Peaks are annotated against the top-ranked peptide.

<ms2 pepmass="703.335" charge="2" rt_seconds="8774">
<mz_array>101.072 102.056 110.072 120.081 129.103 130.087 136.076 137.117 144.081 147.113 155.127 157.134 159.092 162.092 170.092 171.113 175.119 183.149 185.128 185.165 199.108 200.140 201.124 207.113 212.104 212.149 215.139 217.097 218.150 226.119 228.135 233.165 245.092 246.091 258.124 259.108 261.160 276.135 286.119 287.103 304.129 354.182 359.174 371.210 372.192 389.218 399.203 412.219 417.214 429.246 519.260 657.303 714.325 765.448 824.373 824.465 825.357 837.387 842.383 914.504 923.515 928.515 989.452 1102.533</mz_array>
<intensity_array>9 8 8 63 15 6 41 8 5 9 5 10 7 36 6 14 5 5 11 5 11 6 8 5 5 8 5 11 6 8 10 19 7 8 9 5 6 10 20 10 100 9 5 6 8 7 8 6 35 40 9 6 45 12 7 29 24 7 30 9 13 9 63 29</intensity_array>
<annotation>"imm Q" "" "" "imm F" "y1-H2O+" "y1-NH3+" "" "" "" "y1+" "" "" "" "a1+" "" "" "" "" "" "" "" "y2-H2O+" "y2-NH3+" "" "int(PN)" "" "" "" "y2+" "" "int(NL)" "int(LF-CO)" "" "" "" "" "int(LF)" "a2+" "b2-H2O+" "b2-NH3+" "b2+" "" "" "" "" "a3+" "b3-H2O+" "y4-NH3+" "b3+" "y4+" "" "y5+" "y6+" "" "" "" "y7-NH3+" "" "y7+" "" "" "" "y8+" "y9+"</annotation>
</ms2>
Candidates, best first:
1. (ac)-FNLFQGC(nem)PNAK | 75%
Observed mass: 1404.655 Da

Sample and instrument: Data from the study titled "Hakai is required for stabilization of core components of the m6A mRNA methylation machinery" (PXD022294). The sample material stems from Drosophila melanogaster. Sample conditions: strain: S2R+; material: cells; silac mix: Hakai knockdown (heavy) vs lacZ control knockdown (light), forward. Proteins were cut into peptides with trypsin. Acquired on Q Exactive Plus with HCD.